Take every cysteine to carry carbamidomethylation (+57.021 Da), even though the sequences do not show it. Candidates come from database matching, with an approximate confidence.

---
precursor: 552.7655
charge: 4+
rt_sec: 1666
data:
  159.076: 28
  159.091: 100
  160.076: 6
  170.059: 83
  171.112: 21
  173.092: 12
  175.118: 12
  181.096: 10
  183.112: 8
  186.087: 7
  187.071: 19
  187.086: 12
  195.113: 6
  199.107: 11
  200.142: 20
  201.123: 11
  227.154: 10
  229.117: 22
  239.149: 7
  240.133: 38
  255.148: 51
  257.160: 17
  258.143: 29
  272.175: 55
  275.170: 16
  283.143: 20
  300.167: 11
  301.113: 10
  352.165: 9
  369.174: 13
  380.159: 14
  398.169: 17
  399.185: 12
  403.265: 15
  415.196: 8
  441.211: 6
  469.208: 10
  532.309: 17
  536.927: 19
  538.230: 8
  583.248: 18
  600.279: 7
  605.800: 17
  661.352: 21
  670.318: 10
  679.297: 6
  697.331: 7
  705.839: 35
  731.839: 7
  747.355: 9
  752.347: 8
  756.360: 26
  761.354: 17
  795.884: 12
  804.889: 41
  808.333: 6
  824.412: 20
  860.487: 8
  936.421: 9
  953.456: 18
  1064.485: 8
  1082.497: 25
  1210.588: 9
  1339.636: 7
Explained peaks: 275.170 y2, 403.265 y3, 532.309 y4, 661.352 y5, 824.412 y6, 953.456 y7, 1082.497 y8, 1210.588 y9, 605.800 y9(2+), 1339.636 y10, 670.318 y10(2+), 705.839 y11(2+), 756.360 y12(2+), 804.889 y13(2+), 536.927 y13(3+), 300.167 b2, 415.196 b3, 600.279 b5, 697.331 b6, 257.160 y2-H2O, 258.143 y2-NH3, 936.421 y7-NH3, 1064.485 y8-H2O, 747.355 y12-H2O(2+), 795.884 y13-H2O(2+), 583.248 b5-NH3, 272.175 a2, 159.076 internal DA-CO, 171.112 internal PT-CO, 173.092 internal TA, 181.096 internal PT-H2O, 186.087 internal AN, 187.071 internal DA, 199.107 internal PT, 201.123 internal LD-CO, 229.117 internal LD, 301.113 internal DAN, 398.169 internal DANP, 399.185 internal PTAE, 159.091 W immonium
Likeliest peptide: WLDANPTAEKEEYEEKQK
Estimated probability: 0.99
Modifications: none
Mass error: -2.4 ppm
Intensity explained: 67%
Bonds covered: 14 of 17
Taxon: Phaeodactylum tricornutum
Residues whose order the peaks leave open: W1-L2, A4-N5, Q17-K18

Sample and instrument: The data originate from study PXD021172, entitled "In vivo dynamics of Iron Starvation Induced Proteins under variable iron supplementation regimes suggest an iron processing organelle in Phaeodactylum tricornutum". The specimen is from Phaeodactylum tricornutum. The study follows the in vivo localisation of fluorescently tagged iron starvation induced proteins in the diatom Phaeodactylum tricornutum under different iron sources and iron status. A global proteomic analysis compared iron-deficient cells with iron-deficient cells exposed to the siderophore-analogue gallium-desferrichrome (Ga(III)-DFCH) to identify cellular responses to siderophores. Conditions of this sample: material: cells. Digestion: trypsin. Spectra from Q Exactive Plus.